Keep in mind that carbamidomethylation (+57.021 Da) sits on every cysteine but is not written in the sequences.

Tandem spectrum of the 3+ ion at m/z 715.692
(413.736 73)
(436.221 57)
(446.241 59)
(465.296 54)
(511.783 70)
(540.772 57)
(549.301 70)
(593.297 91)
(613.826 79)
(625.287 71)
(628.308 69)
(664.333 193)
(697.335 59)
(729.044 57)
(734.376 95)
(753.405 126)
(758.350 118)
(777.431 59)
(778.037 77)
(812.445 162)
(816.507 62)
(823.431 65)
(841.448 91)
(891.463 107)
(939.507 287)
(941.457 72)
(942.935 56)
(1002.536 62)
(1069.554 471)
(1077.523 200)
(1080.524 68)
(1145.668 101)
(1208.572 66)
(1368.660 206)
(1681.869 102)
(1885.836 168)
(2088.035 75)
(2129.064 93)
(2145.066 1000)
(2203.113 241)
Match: HKPGSVFSVEGENLDLAMSK
Confidence in the match: 90%
Modified residues: none
Molecular formula: C93H149N25O31S
Cleavages seen: 8 of 19
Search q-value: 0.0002
Species: Homo sapiens
Order not fixed by the main ion series: H1-F7, S8-V9, G11-E12, A17-K20
Peak annotations: 2145.066 = prec, 939.507 = b9, 1368.660 = b13, 1077.523 = y10, 664.333 = y6, 753.405 = b7, 891.463 = y8, 549.301 = y5, 446.241 = y8^2, 777.431 = y7, 436.221 = y4

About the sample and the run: The biological material was derived from Homo sapiens. Enzyme used for proteolysis: trypsin. Note that the instrument was timsTOF Pro. Note that fragments of known charge are reported as if singly charged.